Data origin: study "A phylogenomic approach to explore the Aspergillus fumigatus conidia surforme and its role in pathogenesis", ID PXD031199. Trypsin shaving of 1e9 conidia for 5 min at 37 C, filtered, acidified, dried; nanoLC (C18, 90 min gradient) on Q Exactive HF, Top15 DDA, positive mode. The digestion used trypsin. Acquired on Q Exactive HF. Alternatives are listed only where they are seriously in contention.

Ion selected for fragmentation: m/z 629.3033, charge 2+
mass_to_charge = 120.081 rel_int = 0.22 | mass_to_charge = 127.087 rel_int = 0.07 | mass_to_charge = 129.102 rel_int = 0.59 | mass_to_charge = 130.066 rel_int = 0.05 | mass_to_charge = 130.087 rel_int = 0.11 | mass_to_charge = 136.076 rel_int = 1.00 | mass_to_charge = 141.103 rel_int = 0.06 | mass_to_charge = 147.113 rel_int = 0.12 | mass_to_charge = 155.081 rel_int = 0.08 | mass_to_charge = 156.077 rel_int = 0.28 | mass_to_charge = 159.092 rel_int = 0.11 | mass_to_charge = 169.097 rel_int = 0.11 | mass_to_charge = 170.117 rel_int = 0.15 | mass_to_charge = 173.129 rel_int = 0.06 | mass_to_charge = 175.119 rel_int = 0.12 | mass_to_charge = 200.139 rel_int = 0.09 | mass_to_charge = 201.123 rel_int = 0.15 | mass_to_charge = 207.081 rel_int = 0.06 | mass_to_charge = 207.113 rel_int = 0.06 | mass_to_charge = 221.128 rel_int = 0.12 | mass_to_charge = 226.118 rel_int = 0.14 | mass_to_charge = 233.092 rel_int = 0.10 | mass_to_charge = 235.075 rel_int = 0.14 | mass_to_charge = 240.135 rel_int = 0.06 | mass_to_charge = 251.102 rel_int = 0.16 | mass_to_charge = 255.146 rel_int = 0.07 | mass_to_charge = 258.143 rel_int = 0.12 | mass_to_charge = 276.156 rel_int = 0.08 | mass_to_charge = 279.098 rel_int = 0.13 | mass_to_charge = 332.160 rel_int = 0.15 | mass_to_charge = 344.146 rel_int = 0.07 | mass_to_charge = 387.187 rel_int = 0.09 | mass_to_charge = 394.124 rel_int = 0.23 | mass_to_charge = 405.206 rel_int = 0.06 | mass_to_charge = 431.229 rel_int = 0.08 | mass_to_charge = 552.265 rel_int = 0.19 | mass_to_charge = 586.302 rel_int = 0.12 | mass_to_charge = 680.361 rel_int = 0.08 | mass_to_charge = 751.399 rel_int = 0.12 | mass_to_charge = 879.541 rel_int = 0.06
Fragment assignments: y1 +K (147.113) | y2 +E (276.156) | y4 +FE (552.265) | y5 +K (680.361) | y6 +A (751.399) | b2 +YD (279.098) | b3 +D (394.124) | y1-H2O (129.102) | y1-NH3 (130.087) | y2-H2O (258.143) | y3-H2O (387.187) | a2 (251.102) | int. AK (200.139) | int. DDL (344.146) | Imm-F (120.081) | Imm-Y (136.076)
Putative peptide: YDDLAKFEEK
Match confidence: near certain
Competing matches: none
Modifications: none
Intensity explained: 58%
Cleavages seen: 7 of 9
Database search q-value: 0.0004
Residues whose order the peaks leave open: Y1-D2, F7-E8